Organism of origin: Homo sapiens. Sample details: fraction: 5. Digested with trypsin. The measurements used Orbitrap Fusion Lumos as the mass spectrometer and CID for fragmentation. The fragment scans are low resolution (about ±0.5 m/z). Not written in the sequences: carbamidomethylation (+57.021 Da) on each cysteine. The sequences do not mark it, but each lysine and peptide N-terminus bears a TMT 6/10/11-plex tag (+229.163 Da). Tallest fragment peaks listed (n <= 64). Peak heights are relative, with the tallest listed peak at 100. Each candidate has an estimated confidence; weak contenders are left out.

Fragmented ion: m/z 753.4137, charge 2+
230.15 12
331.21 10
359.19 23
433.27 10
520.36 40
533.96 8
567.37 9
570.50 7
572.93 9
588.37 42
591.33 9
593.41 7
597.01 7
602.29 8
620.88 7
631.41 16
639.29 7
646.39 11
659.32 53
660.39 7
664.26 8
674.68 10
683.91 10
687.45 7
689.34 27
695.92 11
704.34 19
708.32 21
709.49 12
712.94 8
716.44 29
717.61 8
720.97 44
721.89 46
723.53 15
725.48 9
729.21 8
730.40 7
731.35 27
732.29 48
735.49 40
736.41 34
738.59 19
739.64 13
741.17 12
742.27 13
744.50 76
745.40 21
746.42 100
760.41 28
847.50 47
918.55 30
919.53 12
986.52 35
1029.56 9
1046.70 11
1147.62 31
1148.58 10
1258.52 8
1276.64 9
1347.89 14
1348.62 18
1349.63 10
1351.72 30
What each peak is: 433.27 -> y2 +GK | 520.36 -> y3 +S | 746.42 -> y5 +PE | 847.50 -> y6 +T | 918.55 -> y7 +A | 1046.70 -> y8 +Q | 1147.62 -> y9 +T | 359.19 -> b1 +E | 588.37 -> b3 +TQ | 659.32 -> b4 +A | 760.41 -> b5 +T | 986.52 -> b7 +PE | 1029.56 -> y8-17 | 570.50 -> b3-18 | 331.21 -> a1 | 631.41 -> a4 or y4-18 | 744.50 -> precursor-18^2 | 660.39 -> b4 13C | 919.53 -> y7 13C | 1148.58 -> y9 13C
Leading candidate: ETQATPESGK (99%)
PTMs: only the fixed ones | Formula: C58[13C]8H110N14[15N]2O23 | Calculated mass: 1504.8139 Da | Intensity explained: 46% | Backbone bonds with an ion: 7 of 9 | Protein match: Diacylglycerol kinase theta (DGKQ, P52824) | Species: Homo sapiens | Observed mass: 1504.813 Da | Order not shown by the fragments: P6-E7, G9-K10